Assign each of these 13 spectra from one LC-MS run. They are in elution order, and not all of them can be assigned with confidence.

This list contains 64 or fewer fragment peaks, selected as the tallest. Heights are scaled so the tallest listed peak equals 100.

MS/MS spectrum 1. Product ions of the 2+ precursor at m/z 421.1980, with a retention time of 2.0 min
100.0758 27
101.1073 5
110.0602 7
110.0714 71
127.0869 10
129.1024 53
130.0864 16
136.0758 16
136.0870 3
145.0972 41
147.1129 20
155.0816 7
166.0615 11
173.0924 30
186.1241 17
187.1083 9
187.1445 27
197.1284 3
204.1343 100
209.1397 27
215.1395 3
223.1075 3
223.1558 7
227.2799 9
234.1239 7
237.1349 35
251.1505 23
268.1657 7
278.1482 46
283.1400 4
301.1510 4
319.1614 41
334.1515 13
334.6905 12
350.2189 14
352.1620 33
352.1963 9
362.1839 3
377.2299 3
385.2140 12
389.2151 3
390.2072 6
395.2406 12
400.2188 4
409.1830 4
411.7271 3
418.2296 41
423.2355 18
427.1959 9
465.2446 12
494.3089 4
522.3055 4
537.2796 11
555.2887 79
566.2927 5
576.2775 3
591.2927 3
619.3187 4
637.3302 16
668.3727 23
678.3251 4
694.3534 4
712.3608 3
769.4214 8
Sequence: YSAMNAGK (0.98)
Ions assigned: imm K (101.1073), y1-18 (129.1024), y1-17 (130.0864), imm Y (136.0758), y1 (147.1129), y2-18 (186.1241), y2-17 (187.1083), y2 (204.1343), a2 (223.1075), y4 (389.2151), y6 (591.2927), y7 (678.3251)

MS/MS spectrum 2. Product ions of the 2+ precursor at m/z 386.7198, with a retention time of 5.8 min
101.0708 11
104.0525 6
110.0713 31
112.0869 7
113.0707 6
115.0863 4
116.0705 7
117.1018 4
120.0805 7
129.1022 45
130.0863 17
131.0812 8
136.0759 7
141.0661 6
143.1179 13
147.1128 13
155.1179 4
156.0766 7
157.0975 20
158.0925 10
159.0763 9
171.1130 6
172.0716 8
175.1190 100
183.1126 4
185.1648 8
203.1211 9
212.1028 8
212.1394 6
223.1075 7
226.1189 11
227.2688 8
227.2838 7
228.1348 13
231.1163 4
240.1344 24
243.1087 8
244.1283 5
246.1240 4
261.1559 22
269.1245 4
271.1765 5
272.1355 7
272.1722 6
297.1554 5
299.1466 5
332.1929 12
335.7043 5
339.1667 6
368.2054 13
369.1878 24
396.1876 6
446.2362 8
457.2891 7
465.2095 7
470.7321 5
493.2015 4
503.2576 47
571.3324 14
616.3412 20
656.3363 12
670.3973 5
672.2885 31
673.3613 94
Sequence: VGLGNANK (0.99)
Ions assigned: a2 (129.1022), y1-17 (130.0863), y1 (147.1128), b2 (157.0975), internal GLG (228.1348), internal GNA (243.1087), y2-17 (244.1283), y2 (261.1559), y3 (332.1929), y4 (446.2362), y5 (503.2576), y6 (616.3412), y7-17 (656.3363), y7 (673.3613)

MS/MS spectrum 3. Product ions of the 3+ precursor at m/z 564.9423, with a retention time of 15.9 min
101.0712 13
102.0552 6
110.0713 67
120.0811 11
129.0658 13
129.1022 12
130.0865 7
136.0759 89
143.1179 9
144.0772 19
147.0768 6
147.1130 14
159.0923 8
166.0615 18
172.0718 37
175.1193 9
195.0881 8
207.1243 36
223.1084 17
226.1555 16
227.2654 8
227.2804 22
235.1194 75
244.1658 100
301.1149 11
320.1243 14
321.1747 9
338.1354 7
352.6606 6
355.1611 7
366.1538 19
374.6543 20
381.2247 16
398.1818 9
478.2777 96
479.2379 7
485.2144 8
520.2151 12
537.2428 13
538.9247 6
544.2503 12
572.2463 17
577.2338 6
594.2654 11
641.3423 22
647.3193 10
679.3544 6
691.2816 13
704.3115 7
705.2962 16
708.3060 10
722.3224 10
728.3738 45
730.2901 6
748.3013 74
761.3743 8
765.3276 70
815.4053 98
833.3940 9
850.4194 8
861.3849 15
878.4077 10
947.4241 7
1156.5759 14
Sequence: (+43.01)-QEVHGNGLSSYPHPK (0.90)
Ions assigned: imm Q (101.0712), imm E (102.0552), imm H (110.0713), y1-18 (129.1022), y1-17 (130.0865), imm Y (136.0759), a1 (144.0772), y1 (147.1130), b1 (172.0718), internal HG (195.0881), internal PH-28 (207.1243), y2-18 (226.1555), internal PH (235.1194), y2 (244.1658), b2 (301.1149), internal SSY-18 (320.1243), y5^2 (321.1747), internal SSY (338.1354), internal HGNG (366.1538), b7-17^2 (374.6543), y3 (381.2247), internal YPH (398.1818), y4 (478.2777), internal SYPH (485.2144), b4-17 (520.2151), b4 (537.2428), b5-17 (577.2338), b5 (594.2654), y5 (641.3423), y12^2 (647.3193), b6-17 (691.2816), b6 (708.3060), y6 (728.3738), b7-17 (748.3013), y14^2 (761.3743), b7 (765.3276), y7 (815.4053), a8 (850.4194), b8-17 (861.3849), b8 (878.4077), y11 (1156.5759)

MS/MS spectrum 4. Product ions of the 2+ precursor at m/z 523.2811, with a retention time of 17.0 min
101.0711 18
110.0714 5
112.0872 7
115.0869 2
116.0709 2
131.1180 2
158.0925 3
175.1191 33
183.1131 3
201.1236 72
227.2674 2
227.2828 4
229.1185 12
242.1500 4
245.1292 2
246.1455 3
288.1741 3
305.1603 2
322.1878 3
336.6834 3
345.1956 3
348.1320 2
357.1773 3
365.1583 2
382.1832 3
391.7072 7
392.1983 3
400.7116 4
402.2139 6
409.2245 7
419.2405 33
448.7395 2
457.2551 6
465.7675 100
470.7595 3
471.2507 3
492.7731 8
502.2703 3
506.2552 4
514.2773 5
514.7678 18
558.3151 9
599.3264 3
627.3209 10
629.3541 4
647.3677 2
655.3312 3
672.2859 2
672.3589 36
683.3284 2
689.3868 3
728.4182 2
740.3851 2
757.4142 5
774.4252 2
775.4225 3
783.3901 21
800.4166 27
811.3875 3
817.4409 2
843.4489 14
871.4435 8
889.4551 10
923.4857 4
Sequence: DLQNRPFR (0.99)
Ions assigned: imm Q (101.0711), imm R-17 (112.0872), y1-17 (158.0925), y1 (175.1191), a2 (201.1236), b2 (229.1185), internal LQ (242.1500), internal PF (245.1292), y4^2 (288.1741), y2-17 (305.1603), y2 (322.1878), y5-17^2 (336.6834), y5^2 (345.1956), b3 (357.1773), y6-17^2 (400.7116), y3-17 (402.2139), y6^2 (409.2245), y3 (419.2405), y7-17^2 (457.2551), y7^2 (465.7675), precursor-18^2 (514.2773), precursor-17^2 (514.7678), y4-17 (558.3151), a5 (599.3264), b5 (627.3209), y5-17 (672.3589), y5 (689.3868), y6-17 (800.4166), y6 (817.4409), a7 (843.4489), b7 (871.4435)

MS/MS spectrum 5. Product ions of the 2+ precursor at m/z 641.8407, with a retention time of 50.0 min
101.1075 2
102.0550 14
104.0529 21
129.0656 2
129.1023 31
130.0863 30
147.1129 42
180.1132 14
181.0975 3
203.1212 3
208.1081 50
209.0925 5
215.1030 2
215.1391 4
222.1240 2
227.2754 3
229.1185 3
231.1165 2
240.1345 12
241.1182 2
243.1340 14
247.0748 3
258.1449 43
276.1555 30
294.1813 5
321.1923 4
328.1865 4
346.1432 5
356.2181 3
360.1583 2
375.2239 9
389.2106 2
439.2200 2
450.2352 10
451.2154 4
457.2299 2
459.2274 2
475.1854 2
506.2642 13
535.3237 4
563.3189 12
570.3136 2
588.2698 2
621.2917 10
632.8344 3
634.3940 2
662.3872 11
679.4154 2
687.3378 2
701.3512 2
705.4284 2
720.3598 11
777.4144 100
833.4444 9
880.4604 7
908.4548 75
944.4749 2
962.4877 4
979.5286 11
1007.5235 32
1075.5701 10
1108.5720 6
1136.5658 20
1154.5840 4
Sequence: unidentified

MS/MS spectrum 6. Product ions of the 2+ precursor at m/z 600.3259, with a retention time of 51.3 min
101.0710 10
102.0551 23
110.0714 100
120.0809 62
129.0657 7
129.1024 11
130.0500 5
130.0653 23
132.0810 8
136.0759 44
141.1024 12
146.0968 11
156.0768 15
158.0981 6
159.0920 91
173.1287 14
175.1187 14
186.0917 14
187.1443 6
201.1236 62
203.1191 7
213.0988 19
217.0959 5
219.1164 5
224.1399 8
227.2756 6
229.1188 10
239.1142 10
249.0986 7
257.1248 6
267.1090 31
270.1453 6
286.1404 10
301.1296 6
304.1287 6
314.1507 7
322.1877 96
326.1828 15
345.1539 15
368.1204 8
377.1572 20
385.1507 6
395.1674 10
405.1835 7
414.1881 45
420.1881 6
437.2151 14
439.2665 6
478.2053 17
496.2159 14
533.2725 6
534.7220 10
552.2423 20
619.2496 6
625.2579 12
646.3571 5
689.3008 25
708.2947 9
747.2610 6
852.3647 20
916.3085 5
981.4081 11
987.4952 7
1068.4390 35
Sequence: DIGAQYIIIGH (0.75) or other (0.25)
Ions assigned: imm Q (101.0710), imm H (110.0714), imm Y (136.0759), y1 (156.0768), a2 (201.1236), y2 (213.0988), b2 (229.1188), internal GAQ (257.1248), b3 (286.1404), y3 (326.1828), internal GAQY (420.1881), y4 (439.2665)

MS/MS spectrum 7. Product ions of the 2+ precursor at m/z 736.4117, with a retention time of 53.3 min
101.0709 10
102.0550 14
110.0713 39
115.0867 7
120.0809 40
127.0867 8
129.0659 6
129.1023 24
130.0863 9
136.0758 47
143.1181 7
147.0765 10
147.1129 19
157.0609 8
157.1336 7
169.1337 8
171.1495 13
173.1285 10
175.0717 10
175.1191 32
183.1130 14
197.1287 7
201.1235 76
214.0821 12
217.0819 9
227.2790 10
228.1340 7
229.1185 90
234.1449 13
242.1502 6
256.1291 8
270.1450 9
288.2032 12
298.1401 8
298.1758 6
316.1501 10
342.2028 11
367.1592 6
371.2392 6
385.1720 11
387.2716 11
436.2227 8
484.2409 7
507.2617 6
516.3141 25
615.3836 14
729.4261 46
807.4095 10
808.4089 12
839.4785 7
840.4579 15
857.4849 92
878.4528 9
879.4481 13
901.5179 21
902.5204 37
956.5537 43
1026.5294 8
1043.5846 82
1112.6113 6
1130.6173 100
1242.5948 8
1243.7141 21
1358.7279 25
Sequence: IDLSSVQNVEVLR (0.99)
Ions assigned: imm Q (101.0709), imm E (102.0550), internal SS-28 (147.0765), internal SS-18 (157.0609), internal SS (175.0717), y1 (175.1191), a2 (201.1235), internal VQ (228.1340), b2 (229.1185), y2 (288.2032), internal DLS-18 (298.1401), internal DLS (316.1501), b3 (342.2028), y3 (387.2716), y4 (516.3141), y5 (615.3836), y6 (729.4261), y7-18 (839.4785), y7-17 (840.4579), y7 (857.4849), y8 (956.5537), y9 (1043.5846), y10-18 (1112.6113), y10 (1130.6173), y12 (1358.7279)

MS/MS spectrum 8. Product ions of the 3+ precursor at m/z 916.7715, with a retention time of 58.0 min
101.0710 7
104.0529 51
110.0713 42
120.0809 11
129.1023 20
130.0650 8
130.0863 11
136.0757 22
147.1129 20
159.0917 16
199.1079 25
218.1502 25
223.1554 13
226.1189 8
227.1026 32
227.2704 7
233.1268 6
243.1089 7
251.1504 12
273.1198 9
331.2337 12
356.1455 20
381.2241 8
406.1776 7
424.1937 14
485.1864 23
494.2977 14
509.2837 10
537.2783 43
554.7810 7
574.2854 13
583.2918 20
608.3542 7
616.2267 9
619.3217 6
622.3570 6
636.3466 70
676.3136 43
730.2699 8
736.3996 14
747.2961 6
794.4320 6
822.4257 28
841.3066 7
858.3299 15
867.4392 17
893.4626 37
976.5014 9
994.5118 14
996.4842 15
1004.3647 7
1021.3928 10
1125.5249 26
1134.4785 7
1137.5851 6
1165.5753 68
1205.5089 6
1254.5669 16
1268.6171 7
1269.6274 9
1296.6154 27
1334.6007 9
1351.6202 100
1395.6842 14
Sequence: NATHLVWATGGGMVPEEEMNQYLAK via the M+2 peak (0.99)
Ions assigned: imm Q (101.0710), imm M (104.0529), imm H (110.0713), y1-18 (129.1023), y1-17 (130.0863), imm Y (136.0757), y1 (147.1129), imm W (159.0917), internal PE-28 (199.1079), y2 (218.1502), internal HL-28 (223.1554), internal PE (227.1026), internal NQ (243.1089), internal HL (251.1504), internal TGGG (273.1198), y3 (331.2337), internal PEE (356.1455), b4 (424.1937), internal PEEE (485.1864), y4 (494.2977), a5 (509.2837), b5 (537.2783), b11^2 (554.7810), b12-18^2 (574.2854), b12^2 (583.2918), a6 (608.3542), internal PEEEM (616.2267), b6-17 (619.3217), y5 (622.3570), b6 (636.3466), y11^2 (676.3136), internal PEEEMN (730.2699), y6 (736.3996), a7 (794.4320), b7 (822.4257), y7 (867.4392), b8 (893.4626), b9-18 (976.5014), b9 (994.5118), y8 (996.4842), y9 (1125.5249), a12 (1137.5851), b12 (1165.5753), y10 (1254.5669), a13 (1268.6171), a13 isotope (1269.6274), b13 (1296.6154), y11-17 (1334.6007), y11 (1351.6202), b14 (1395.6842)

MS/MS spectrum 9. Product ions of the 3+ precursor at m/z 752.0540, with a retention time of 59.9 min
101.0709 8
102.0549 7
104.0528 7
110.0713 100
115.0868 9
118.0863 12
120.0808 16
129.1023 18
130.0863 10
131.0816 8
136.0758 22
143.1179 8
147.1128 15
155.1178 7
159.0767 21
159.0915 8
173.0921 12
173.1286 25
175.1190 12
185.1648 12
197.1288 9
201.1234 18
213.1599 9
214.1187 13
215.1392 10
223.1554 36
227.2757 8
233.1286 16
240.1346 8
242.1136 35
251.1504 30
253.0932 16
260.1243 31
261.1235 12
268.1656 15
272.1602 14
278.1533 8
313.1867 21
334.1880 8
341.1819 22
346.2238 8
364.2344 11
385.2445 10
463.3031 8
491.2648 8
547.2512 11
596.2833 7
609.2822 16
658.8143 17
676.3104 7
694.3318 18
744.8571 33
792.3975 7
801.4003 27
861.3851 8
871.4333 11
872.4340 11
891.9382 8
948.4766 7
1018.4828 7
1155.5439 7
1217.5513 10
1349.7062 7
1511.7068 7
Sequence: TGTVLTAVLQDHGTLAEHDIY (0.90)
Ions assigned: imm Q (101.0709), imm E (102.0549), imm H (110.0713), a2 (131.0816), imm Y (136.0758), b2 (159.0767), b3-18 (242.1136), b3 (260.1243), internal TAV (272.1602), b4-18 (341.1819), internal VLTA (385.2445), y4 (547.2512), y16^2 (891.9382), y17^2 (948.4766), y9 (1018.4828), y10 (1155.5439), y13 (1511.7068)

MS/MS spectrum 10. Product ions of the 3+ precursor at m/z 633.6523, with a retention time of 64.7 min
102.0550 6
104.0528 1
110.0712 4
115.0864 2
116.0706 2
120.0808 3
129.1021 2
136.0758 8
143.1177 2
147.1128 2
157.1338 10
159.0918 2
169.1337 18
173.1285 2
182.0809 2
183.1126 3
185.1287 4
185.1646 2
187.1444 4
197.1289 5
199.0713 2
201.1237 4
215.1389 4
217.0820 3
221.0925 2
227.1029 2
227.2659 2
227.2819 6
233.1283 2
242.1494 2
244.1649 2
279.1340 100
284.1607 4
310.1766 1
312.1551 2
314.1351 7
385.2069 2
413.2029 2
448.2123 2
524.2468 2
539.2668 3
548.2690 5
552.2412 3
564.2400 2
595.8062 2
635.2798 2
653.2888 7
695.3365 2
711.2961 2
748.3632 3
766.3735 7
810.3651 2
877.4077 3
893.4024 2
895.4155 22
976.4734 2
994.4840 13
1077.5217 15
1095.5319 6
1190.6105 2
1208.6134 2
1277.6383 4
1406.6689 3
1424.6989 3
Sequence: AIDDHTLEVTLSEPVPY (0.99)
Ions assigned: imm E (102.0550), imm H (110.0712), imm Y (136.0758), a2 (157.1338), internal PV-28 (169.1337), internal VT-28 (173.1285), y1 (182.0809), internal VT-18 (183.1126), b2 (185.1287), internal TL-28 (187.1444), internal PV (197.1289), internal SE-18 (199.0713), internal VT (201.1237), internal TL (215.1389), internal SE (217.0820), internal EP (227.1029), y2 (279.1340), internal SEP (314.1351), internal SEPV (413.2029), b8^2 (448.2123), a5 (524.2468), b10-18^2 (539.2668), b10^2 (548.2690), b5 (552.2412), b11-18^2 (595.8062), b6-18 (635.2798), b6 (653.2888), b7-18 (748.3632), b7 (766.3735), b8-18 (877.4077), b8 (895.4155), b9-18 (976.4734), b9 (994.4840), b10-18 (1077.5217), b10 (1095.5319), b11-18 (1190.6105), b11 (1208.6134), b12-18 (1277.6383), b13-18 (1406.6689), b13 (1424.6989)

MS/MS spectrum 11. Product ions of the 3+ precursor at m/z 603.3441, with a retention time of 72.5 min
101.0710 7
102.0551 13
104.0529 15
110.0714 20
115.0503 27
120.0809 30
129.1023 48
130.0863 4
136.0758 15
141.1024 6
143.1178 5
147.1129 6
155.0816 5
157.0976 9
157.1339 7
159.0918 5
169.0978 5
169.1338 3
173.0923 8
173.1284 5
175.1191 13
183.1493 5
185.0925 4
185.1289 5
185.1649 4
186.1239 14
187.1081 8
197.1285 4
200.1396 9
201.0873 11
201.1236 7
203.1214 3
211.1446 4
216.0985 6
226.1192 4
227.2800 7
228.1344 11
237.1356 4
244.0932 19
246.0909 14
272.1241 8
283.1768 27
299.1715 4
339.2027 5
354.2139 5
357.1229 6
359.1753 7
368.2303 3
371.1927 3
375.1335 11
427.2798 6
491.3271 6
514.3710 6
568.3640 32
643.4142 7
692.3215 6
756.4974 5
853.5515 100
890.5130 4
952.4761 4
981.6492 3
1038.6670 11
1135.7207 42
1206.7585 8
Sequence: (+43.01)-AEMNIAPGKPLELLLR (0.80) or other (0.20)
Ions assigned: imm E (102.0551), imm M (104.0529), b1 (115.0503), internal AP-28 (141.1024), internal PG (155.0816), internal IA-28 (157.1339), internal AP (169.0978), y1 (175.1191), internal PL-28 (183.1493), internal IA (185.1289), internal GK (186.1239), internal NI-28 (200.1396), internal PL (211.1446), a2 (216.0985), internal APG (226.1192), internal NI (228.1344), b2 (244.0932), internal MN (246.0909), internal PGK (283.1768), internal NIA (299.1715), internal IAPG (339.2027), internal APGK (354.2139), b3-18 (357.1229), internal MNI (359.1753), b3 (375.1335), y7^2 (427.2798), y8^2 (491.3271), y4 (514.3710), y10^2 (568.3640), y5 (643.4142), y6 (756.4974), y7 (853.5515), y8 (981.6492), y9 (1038.6670), y10 (1135.7207), y11 (1206.7585)

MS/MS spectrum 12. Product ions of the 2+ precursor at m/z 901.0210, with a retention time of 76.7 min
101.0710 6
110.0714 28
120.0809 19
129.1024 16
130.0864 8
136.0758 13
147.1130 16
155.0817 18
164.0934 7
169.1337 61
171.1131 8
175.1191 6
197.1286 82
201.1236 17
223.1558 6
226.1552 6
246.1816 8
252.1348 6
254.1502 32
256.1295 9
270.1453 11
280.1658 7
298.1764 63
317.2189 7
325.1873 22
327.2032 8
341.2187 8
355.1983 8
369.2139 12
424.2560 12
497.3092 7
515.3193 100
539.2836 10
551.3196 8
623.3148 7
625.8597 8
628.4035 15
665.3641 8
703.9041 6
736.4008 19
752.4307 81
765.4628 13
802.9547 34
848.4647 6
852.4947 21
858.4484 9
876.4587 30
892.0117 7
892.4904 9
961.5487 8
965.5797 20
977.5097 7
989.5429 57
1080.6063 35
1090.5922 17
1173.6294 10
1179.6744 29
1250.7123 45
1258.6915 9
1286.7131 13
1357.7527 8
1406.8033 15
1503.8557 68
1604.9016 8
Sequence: PVTPGVAVDLSHIPTAVK (0.90)
Ions assigned: imm H (110.0714), y1-18 (129.1024), y1-17 (130.0864), y1 (147.1130), internal PG (155.0817), a2 (169.1337), internal VA (171.1131), b2 (197.1286), internal VT (201.1236), y2 (246.1816), internal PTA-18 (252.1348), internal PGV (254.1502), internal TPG (256.1295), internal PTA (270.1453), b3-18 (280.1658), b3 (298.1764), y3 (317.2189), internal PGVA (325.1873), internal GVAV (327.2032), internal VTPG (355.1983), internal PTAV (369.2139), internal PGVAV (424.2560), y5-18 (497.3092), y5 (515.3193), internal PGVAVD (539.2836), b6 (551.3196), y12^2 (625.8597), y6 (628.4035), y14^2 (703.9041), y15^2 (752.4307), y7 (765.4628), y16^2 (802.9547), y8 (852.4947), precursor-18^2 (892.0117), y9 (965.5797), y10 (1080.6063), b12 (1173.6294), y11 (1179.6744), y12 (1250.7123), b13 (1286.7131), y14 (1406.8033), y15 (1503.8557), y16 (1604.9016)

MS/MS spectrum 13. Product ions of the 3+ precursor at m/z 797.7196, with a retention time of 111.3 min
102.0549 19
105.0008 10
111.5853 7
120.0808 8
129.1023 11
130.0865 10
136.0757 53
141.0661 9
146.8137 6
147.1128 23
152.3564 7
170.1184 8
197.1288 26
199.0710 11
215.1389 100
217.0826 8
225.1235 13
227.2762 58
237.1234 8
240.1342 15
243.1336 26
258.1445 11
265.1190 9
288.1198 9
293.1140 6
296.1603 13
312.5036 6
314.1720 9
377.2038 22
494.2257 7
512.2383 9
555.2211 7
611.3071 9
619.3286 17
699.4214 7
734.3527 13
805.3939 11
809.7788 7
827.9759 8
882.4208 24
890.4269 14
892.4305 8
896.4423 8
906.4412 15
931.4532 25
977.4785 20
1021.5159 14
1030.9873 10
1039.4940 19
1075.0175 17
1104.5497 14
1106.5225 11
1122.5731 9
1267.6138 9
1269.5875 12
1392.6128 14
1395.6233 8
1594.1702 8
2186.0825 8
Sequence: ELASEVGSLLTYEATADLETEK with a sodium ion in place of a proton (+21.982 Da) (unlocalised) (0.90)
Ions assigned: a1 (102.0549), y1-18 (129.1023), y1-17 (130.0865), imm Y (136.0757), y1 (147.1128), a2 (215.1389), b2-18 (225.1235), internal TY-28 (237.1234), b2 (243.1336), y2-18 (258.1445), internal TY (265.1190), internal TAD (288.1198), internal YE (293.1140), b3-18 (296.1603), b3 (314.1720), y3 (377.2038), y5 (619.3286), y6 (734.3527), y7 (805.3939), b9-18 (890.4269), y8 (906.4412), y9 (977.4785), b10 (1021.5159), y19-17^2 (1030.9873), y19^2 (1039.4940), y20^2 (1075.0175), b11-18 (1104.5497), y10 (1106.5225), b11 (1122.5731), b12-18 (1267.6138), y11 (1269.5875)

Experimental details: The peptides result from digestion with trypsin. MS/MS fragmentation: HCD.